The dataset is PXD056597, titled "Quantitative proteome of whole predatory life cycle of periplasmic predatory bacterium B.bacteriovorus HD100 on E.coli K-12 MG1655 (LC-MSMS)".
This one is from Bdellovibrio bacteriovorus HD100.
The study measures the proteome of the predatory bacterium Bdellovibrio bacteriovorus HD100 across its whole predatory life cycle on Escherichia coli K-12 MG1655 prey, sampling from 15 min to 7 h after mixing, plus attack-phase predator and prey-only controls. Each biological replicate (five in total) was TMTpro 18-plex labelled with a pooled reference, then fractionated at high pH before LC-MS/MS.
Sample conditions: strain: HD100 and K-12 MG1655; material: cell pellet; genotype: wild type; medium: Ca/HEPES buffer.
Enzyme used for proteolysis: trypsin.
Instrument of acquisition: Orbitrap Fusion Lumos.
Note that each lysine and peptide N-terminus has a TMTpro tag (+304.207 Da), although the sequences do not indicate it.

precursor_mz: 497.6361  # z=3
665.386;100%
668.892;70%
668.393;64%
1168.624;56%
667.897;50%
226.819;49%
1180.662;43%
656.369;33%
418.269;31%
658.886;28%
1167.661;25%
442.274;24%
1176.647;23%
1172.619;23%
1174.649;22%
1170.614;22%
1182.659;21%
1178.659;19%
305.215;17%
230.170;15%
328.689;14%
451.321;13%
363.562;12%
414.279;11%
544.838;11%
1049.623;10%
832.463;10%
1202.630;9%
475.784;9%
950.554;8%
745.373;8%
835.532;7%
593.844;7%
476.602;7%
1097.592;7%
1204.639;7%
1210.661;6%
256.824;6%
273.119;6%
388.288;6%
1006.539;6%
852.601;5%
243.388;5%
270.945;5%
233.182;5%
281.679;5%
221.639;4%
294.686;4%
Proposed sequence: HVDKIDR, 99%
PTMs: only the fixed ones | Formula: C53[13C]14H113N15[15N]4O18 | Theoretical neutral mass: 1489.8862 Da | Error: +0.2 ppm | Intensity explained: 23% | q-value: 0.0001 | From protein: Probable O-linked GlcNAc transferase (Bd3840, Q6MGT2) | Residues: 166-172
Peak labels: 221.639: b1^2+, 273.119: y2-NH3, 305.215: whole tag, 328.689: b3^2+, 414.279: a1, 418.269: y4^2+, 442.274: b1, 475.784: y5^2+, 544.838: b4^2+, 656.369: b3, 658.886: b6^2+, 835.532: y4, 950.554: y5, 1049.623: y6